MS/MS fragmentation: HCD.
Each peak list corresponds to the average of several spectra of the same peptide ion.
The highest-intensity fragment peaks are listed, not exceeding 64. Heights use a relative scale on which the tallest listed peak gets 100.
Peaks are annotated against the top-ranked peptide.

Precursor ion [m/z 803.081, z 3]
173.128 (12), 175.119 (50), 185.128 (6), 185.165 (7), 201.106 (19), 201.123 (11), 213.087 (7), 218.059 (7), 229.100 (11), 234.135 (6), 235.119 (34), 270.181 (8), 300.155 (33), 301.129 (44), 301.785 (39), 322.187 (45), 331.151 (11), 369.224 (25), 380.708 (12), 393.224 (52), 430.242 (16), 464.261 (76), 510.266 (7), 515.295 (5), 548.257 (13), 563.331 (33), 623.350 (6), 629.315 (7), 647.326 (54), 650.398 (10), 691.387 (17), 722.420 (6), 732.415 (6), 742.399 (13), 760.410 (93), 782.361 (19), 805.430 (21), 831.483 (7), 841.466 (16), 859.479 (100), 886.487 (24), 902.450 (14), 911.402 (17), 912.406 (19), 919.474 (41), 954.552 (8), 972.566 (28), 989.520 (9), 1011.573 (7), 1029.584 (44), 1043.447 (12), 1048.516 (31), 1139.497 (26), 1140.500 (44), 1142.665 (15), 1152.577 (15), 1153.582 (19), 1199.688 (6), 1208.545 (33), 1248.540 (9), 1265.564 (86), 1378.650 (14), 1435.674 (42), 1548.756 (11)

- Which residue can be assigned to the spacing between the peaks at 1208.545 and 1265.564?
  Taking the difference yields 57.019, in agreement with glycine (G), residue mass 57.021.

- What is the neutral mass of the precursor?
  In daltons, 2406.221, from (m/z − 1.00728) × 3.

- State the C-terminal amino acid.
  That is arginine (R).

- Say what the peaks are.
  b9 (859.48) | b8 (760.41) | y11 (1265.56) | y4 (464.26) | b7 (647.33) | y3 (393.22) | y1 (175.12) | y2 (322.19) | b11 (1029.58) | y13 (1435.67) | y8 (919.47) | b2 (235.12) | y5 (563.33) | y10 (1208.55) | y9 (1048.52) | b10 (972.57) | y7 (805.43) | y6 (691.39) | b9-18 (841.47) | b9^2 (430.24) | b12 (1142.67) | y12 (1378.65) | y8-17 (902.45) | b8-18 (742.40) | b6 (548.26) | b8^2 (380.71) | b3-18 (331.15) | y14 (1548.76) | y11-17 (1248.54) | internal-VIG (270.18) | b10-18 (954.55) | internal-PNAGAV (510.27) | b7-18 (629.32) | a9 (831.48) | internal-GC(+57.02) (218.06) | b11-18 (1011.57) | a8 (732.42) | b13 (1199.69) | b11^2 (515.30)

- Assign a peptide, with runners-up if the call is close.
  #1 HPNAGAVLVIGLGC(+57.02)ENNQVAAFR, secure

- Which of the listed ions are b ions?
  b2, b6, b7, b8, b9, b10, b11, b12 and b13.

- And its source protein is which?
  Altronate dehydratase (uxaA, P42604), residues 186 to 208.

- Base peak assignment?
  m/z 859.479 is due to b9, that is, the first 9 residues (HPNAGAVLV), charge 1+.

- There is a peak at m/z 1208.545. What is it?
  For m/z 1208.545, the assignment is y10: the last 10 residues (CENNQVAAFR), charge 1+.